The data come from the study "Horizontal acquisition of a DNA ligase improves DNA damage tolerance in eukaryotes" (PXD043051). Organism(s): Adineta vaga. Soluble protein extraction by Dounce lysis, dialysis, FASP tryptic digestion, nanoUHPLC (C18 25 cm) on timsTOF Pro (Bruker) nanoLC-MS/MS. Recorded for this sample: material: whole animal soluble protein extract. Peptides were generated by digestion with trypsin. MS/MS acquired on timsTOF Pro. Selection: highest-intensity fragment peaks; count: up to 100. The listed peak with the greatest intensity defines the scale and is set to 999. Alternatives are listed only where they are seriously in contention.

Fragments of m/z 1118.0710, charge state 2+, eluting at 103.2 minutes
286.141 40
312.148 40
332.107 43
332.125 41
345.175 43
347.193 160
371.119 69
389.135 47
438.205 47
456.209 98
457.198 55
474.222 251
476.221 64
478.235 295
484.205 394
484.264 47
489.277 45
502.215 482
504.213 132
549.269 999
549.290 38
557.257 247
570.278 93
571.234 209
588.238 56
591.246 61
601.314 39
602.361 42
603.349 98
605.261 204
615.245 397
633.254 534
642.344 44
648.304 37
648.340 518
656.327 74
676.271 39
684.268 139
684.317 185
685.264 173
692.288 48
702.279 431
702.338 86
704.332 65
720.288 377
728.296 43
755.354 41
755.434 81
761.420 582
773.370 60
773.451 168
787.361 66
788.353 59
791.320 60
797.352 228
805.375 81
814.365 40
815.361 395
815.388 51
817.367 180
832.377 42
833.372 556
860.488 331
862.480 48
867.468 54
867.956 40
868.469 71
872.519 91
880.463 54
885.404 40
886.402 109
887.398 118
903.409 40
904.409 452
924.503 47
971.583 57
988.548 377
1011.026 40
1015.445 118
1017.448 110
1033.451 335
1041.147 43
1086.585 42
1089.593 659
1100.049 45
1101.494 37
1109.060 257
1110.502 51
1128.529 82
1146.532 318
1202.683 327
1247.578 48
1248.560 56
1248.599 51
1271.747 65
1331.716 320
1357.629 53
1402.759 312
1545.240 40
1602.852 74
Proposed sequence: ESN[Deamidated]GLMSLAELTQVLVAMAEK, probability 0.98
Modifications: deamidation on N3
Calculated mass: 2234.1174 Da
Mass error: +4.5 ppm
Precursor neutral mass: 2234.127 Da
Fragment ions: y3 (347.193), y4 (478.235), y5 (549.269), y6 (648.340), y7 (761.420), y8 (860.488), y9 (988.548), y10 (1089.593), y11 (1202.683), y12 (1331.716), y13 (1402.759), y15 (1602.852), y16^2+ (867.468), b3 (332.107), b4 (389.135), b5 (502.215), b6 (633.254), b7 (720.288), b8 (833.372), b9 (904.409), b10 (1033.451), b11 (1146.532), b12 (1247.578), b4-H2O (371.119), b5-H2O (484.205), b6-H2O (615.245), b7-H2O (702.279), b8-H2O (815.361), b9-H2O (886.402), b10-H2O (1015.445), b11-H2O (1128.529), b13-H2O (1357.629), a5 (474.222), a6 (605.261), a7 (692.288), a8 (805.375), precursor-H2O^2+ (1109.060), N[Deamidated]GL internal (286.141), MAE internal (332.125), b9-H2O isotope (887.398)